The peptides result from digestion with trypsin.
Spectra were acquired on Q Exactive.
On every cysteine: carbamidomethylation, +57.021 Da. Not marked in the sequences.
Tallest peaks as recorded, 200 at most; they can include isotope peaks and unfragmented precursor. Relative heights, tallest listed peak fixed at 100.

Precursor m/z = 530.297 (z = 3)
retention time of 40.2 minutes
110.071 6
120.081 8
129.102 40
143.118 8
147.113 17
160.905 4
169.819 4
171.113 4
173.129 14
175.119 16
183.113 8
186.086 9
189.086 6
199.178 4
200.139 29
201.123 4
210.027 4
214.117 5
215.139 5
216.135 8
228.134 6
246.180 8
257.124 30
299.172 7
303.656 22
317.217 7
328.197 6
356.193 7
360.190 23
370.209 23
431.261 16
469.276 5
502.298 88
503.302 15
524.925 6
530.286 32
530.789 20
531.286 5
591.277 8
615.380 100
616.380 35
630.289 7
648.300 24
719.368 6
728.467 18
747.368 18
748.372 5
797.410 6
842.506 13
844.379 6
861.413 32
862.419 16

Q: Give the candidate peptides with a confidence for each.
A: SKM[+15.9949]VEGVNILANAVK (prob. 99%)

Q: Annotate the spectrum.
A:
mz,ion
129.10,y1-H2O
143.12,internal AV-CO
147.11,y1
171.11,internal AV
186.09,internal AN
200.14,internal NI-CO
214.12,internal VN
216.14,b2
228.13,internal NI
246.18,y2
257.12,internal ANA
299.17,b3-CH4SO
317.22,y3
356.19,internal ANAV
370.21,internal LANA
431.26,y4
502.30,y5
503.30,y5 isotope
591.28,b5
615.38,y6
616.38,y6 isotope
630.29,b6-H2O
648.30,b6
728.47,y7
747.37,b7
748.37,b7 isotope
797.41,b8-CH4SO
842.51,y8
844.38,b8-NH3
861.41,b8
862.42,b8 isotope

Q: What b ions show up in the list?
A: b2, b5, b6, b7 and b8.

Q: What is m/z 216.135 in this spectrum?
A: m/z 216.135 is b2: the first 2 residues (SK), charge 1+.

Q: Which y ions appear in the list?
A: y1, y2, y3, y4, y5, y6, y7 and y8.

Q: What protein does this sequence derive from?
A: Chaperonin GroEL (groEL, Q9ZFE0, Burkholderia cepacia), residues 14 to 28; the same sequence is also encoded elsewhere (other genes: 3).